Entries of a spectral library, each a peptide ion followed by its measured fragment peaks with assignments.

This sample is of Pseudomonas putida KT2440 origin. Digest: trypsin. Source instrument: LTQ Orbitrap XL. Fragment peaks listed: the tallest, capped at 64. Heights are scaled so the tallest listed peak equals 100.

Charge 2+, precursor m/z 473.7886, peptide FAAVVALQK
72.08 3 immonium V
86.10 2 immonium L/I
120.08 100 immonium F
129.10 2 y1-H2O
143.12 4 int AV-CO
171.11 2 int AV
191.12 52 a2
219.11 47 b2
242.15 4 int LQ
258.14 5 y2-NH3
270.18 5 int AVV
275.17 8 y2
290.15 17 b3
341.22 7 int AAVV
388.25 6 y3
412.25 1 int VALQ
454.30 2
459.29 11 y4
558.36 21 y5
657.42 11 y6
728.46 31 y7
799.50 10 y8
Confidence: 0.99

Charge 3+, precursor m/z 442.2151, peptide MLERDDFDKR
104.05 57 immonium M
129.10 8
172.11 15
175.12 23 y1
197.13 12
204.13 6
214.15 2
217.14 44 a2
283.16 6 y4++
303.21 100 y2
426.21 5
433.74 31
476.24 2 y7++
531.75 2 y8-H2O++
540.76 38 y8++
597.30 59 y9++
643.34 13
778.30 17
891.38 23
Confidence: 0.99

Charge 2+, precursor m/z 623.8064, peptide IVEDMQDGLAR
86.10 90 immonium L/I
129.10 15
159.09 9
175.12 6 y1
185.16 100 a2
201.12 8 int VE-CO
213.16 40 b2
229.12 11 int VE
246.16 5 y2
273.13 5
343.16 10
416.26 18 y4
531.29 6 y5
576.32 3
659.34 11 y6
671.37 52
790.39 13 y7
905.41 23 y8
1034.46 78 y9
1133.52 7 y10
Confidence: 0.99

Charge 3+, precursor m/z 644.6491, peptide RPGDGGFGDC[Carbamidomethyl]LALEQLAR
133.04 8 immonium C(cam)
136.07 27
175.12 36 y1
246.16 15 y2
272.17 9
359.24 4 y3
442.28 11
464.70 5
487.30 42 y4
510.20 10 b10++
566.74 14 b11++
599.35 15
602.26 20 b12++
616.34 85 y5
687.32 9 b7
729.42 86 y6
800.46 100 y7
859.37 38 b9
913.55 14 y8
928.38 26
1019.40 44 b10
1203.52 10 b12
Confidence: 0.99